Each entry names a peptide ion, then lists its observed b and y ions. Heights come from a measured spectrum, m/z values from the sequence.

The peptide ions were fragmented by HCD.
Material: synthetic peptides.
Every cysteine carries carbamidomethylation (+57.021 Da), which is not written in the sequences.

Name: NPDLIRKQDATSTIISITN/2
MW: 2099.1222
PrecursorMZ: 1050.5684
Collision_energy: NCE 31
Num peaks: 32
133.0608 17 y(1)
212.1030 39 b(2)
234.1084 97 y(2)
327.1299 17 b(3)
347.1925 12 y(3)
434.2245 20 y(4)
440.2140 46 b(4)
540.7935 5 b(9)++
547.3086 17 y(5)
553.2980 25 b(5)
626.8359 12 b(11)++
660.3926 5 y(6)
670.3519 16 b(12)++
696.3724 4 y(13)++
709.3992 45 b(6)
720.8757 72 b(13)++
777.4177 100 b(14)++
833.9598 58 b(15)++
837.4941 18 b(7)
877.4758 51 b(16)++
934.0178 13 b(17)++
965.5527 20 b(8)
984.5416 17 b(18)++
993.5469 7 y(18)++
1020.5572 5 y(10)
1080.5796 36 b(9)
1151.6167 16 b(10)
1252.6644 11 b(11)
1339.6964 8 b(12)
1440.7441 9 b(13)
1553.8282 17 b(14)
1666.9122 13 b(15)

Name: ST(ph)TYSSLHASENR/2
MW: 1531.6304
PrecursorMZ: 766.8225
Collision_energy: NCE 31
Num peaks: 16
175.1190 7 y(1)
289.1619 24 y(2)
357.1699 10 y(6)++
418.2045 6 y(3)
457.2279 7 y(8)++
500.7440 15 y(9)++
505.2365 30 y(4)
576.2736 62 y(5)
582.2756 18 y(10)++
632.7994 20 y(11)++
713.3325 100 y(6)
826.4166 31 y(7)
913.4486 51 y(8)
1000.4807 72 y(9)
1163.5439 28 y(10)
1264.5917 6 y(11)

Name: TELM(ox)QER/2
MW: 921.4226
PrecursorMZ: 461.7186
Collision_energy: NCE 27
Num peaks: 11
175.1190 12 y(1)
231.0975 72 b(2)
290.1314 4 y(4)++
304.1616 7 y(2)
344.1816 7 b(3)
346.6734 33 y(5)++
411.1947 3 y(6)++
432.2201 26 y(3)
579.2555 45 y(4)
692.3396 100 y(5)
821.3822 11 y(6)

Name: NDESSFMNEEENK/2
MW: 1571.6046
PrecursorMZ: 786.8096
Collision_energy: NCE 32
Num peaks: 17
147.1128 11 y(1)
230.0771 100 b(2)
261.1557 37 y(2)
359.1198 60 b(3)
390.1983 22 y(3)
446.1518 10 b(4)
519.2409 30 y(4)
520.7213 2 y(8)++
648.2835 25 y(5)
680.2522 3 b(6)
762.3264 55 y(6)
893.3669 66 y(7)
1040.4353 43 y(8)
1127.4674 52 y(9)
1214.4994 64 y(10)
1343.5420 21 y(11)
1458.5690 2 y(12)

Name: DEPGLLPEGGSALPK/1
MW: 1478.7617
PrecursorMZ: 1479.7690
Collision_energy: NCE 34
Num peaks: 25
147.1128 1 y(1)
244.1656 21 y(2)
245.0768 3 b(2)
342.1296 2 b(3)
357.2496 6 y(3)
399.1510 14 b(4)
428.2867 6 y(4)
512.2351 28 b(5)
515.3188 7 y(5)
572.3402 7 y(6)
625.3192 22 b(6)
629.3617 22 y(7)
722.3719 2 b(7)
758.4043 2 y(8)
855.4570 100 y(9)
908.4360 2 b(9)
965.4575 2 b(10)
968.5411 13 y(10)
1052.4895 2 b(11)
1081.6252 2 y(11)
1123.5266 7 b(12)
1138.6466 2 y(12)
1235.6995 24 y(13)
1236.6107 10 b(13)
1364.7421 5 y(14)

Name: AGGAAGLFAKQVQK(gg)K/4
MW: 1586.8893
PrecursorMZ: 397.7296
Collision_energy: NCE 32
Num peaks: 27
129.0659 89 b(2)
147.1128 35 y(1)
186.0873 100 b(3)
257.1244 40 b(4)
328.1616 7 b(5)
364.2171 5 y(8)+++
385.1830 32 b(6)
389.2507 69 y(2)
401.9118 1 y(9)+++
436.7693 47 y(6)++
472.2878 67 y(7)++
498.2671 7 b(7)
517.3093 84 y(3)
545.8220 98 y(8)++
600.3302 1 b(13)++
602.3641 43 y(9)++
616.3777 63 y(4)
630.8748 60 y(10)++
666.3933 42 y(11)++
701.9119 12 y(12)++
730.4226 3 y(13)++
744.4363 62 y(5)
844.4676 2 b(10)
872.5312 35 y(6)
943.5684 29 y(7)
1090.6367 10 y(8)
1203.7208 1 y(9)

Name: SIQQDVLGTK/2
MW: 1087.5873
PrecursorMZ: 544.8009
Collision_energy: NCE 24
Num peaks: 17
147.1128 6 y(1)
201.1234 46 b(2)
248.1605 2 y(2)
305.1819 25 y(3)
329.1819 20 b(3)
418.2660 17 y(4)
444.7429 94 y(8)++
457.2405 2 b(4)
501.2849 7 y(9)++
517.3344 6 y(5)
572.2675 2 b(5)
632.3614 21 y(6)
671.3359 3 b(6)
760.4199 52 y(7)
784.4199 3 b(7)
888.4785 100 y(8)
942.4891 2 b(9)

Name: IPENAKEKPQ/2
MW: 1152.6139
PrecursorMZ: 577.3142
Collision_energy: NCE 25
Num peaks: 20
147.0764 5 y(1)
211.1441 4 b(2)
244.1292 16 y(2)
340.1867 3 b(3)
372.2242 2 y(3)
407.7245 3 y(7)++
454.2296 2 b(4)
472.2458 7 y(8)++
501.2667 3 y(4)
504.2797 3 b(9)++
520.7722 100 y(9)++
525.2667 2 b(5)
629.3617 5 y(5)
653.3617 3 b(6)
700.3988 4 y(6)
782.4043 2 b(7)
814.4418 5 y(7)
910.4993 10 b(8)
943.4843 8 y(8)
1040.5371 4 y(9)

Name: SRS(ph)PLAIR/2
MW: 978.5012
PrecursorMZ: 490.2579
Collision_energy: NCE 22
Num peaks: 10
175.1190 32 y(1)
244.1404 10 b(2)
288.2030 16 y(2)
359.2401 14 y(3)
411.1388 72 b(3)
569.3770 100 y(5)
621.2756 8 b(5)
692.3127 19 b(6)
736.3753 19 y(6)
805.3968 26 b(7)

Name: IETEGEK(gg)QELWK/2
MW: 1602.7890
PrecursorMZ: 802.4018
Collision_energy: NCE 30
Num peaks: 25
147.1128 38 y(1)
243.1339 91 b(2)
333.1921 61 y(2)
344.1816 26 b(3)
446.2762 23 y(3)
473.2242 3 b(4)
537.7825 7 y(7)++
566.2933 31 y(8)++
575.3188 23 y(4)
630.8146 10 y(9)++
659.2883 8 b(6)
681.3384 87 y(10)++
703.3774 34 y(5)
745.8597 33 y(11)++
901.4261 6 b(7)
945.5153 40 y(6)
1029.4847 16 b(8)
1074.5579 19 y(7)
1131.5793 100 y(8)
1158.5273 9 b(9)
1260.6219 30 y(9)
1271.6113 10 b(10)
1361.6696 60 y(10)
1457.6907 4 b(11)
1490.7122 8 y(11)

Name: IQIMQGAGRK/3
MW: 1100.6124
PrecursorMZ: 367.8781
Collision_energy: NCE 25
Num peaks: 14
147.1128 4 y(1)
216.1399 1 y(4)++
242.1499 57 b(2)
244.6506 7 y(5)++
308.6799 19 y(6)++
355.2340 17 b(3)
360.2354 17 y(3)
374.2001 54 y(7)++
430.7422 100 y(8)++
431.2725 10 y(4)
488.2939 96 y(5)
494.7715 60 y(9)++
616.3525 71 y(6)
747.3930 40 y(7)

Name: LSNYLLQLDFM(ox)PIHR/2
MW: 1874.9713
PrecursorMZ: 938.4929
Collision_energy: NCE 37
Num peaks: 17
175.1190 68 y(1)
201.1234 13 b(2)
312.1779 33 y(2)
315.1663 79 b(3)
425.2619 3 y(3)
478.2296 86 b(4)
522.3147 100 y(4)
591.3137 33 b(5)
669.3501 16 y(5)
704.3978 5 b(6)
816.4185 44 y(6)
832.4564 5 b(7)
931.4454 43 y(7)
1044.5295 48 y(8)
1172.5881 35 y(9)
1285.6721 25 y(10)
1398.7562 10 y(11)